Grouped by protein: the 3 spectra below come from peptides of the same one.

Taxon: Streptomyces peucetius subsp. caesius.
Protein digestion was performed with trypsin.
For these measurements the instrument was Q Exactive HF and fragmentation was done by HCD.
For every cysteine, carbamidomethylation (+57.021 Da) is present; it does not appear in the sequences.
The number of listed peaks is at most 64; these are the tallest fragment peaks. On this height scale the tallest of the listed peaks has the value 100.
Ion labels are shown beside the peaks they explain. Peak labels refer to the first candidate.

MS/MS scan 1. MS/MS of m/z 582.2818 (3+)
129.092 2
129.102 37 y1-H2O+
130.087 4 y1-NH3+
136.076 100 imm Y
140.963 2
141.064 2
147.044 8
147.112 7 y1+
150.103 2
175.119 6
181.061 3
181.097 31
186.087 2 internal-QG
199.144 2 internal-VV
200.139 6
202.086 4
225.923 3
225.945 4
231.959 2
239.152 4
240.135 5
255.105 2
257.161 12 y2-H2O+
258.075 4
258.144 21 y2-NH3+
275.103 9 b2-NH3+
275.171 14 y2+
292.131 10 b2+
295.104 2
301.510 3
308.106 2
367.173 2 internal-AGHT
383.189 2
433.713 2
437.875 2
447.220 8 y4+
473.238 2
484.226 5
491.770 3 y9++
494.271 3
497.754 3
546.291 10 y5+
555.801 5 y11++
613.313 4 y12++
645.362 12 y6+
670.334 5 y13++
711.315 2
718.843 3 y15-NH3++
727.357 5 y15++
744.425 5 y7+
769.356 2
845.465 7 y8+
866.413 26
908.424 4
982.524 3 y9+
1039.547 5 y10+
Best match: YQGGNN(+0.98)AGHTVVVGDQK 0.85; alternatively YQGGN(+0.98)NAGHTVVVGDQK 0.10
Localization is not certain.

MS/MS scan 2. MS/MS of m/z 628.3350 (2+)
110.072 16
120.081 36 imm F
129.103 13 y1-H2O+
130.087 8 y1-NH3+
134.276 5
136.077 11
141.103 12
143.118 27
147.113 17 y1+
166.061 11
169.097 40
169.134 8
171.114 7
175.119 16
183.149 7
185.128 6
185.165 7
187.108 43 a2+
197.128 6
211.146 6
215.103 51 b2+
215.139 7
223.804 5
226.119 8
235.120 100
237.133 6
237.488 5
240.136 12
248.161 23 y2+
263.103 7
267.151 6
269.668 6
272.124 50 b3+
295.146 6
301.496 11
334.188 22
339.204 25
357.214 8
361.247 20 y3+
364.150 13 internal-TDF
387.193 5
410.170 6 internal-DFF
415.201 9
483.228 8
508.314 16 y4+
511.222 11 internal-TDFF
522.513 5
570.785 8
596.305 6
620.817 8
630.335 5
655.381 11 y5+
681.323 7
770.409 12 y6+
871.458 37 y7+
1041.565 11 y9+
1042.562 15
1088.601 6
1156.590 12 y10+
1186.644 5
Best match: VN(+0.98)GLTDFFLTK 0.99

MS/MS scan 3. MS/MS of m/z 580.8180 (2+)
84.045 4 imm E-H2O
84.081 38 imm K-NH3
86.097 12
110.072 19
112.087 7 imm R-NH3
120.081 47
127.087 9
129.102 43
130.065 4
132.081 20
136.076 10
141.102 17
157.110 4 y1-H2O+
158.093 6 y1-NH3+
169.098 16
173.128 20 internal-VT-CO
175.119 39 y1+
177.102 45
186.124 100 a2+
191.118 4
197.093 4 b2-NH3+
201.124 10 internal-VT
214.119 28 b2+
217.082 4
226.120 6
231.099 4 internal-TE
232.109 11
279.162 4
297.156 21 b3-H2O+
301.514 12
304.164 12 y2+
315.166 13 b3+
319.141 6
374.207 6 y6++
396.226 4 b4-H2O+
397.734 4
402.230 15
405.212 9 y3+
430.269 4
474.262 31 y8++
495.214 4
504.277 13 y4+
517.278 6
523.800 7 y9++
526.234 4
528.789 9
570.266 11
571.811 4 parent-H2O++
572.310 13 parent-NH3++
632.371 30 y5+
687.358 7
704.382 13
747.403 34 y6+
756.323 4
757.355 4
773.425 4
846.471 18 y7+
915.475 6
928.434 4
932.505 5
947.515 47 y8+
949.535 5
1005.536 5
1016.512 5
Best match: NVTVDKVTER 0.99

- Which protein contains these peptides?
  Adenylosuccinate synthetase (purA, A0ABY6IC84).

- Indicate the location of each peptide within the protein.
  YQGGNNAGHTVVVGDQK (33-49), NVTVDKVTER (109-118), VNGLTDFFLTK (320-330).

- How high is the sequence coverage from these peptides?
  In residues: 38 of 427, or 9%.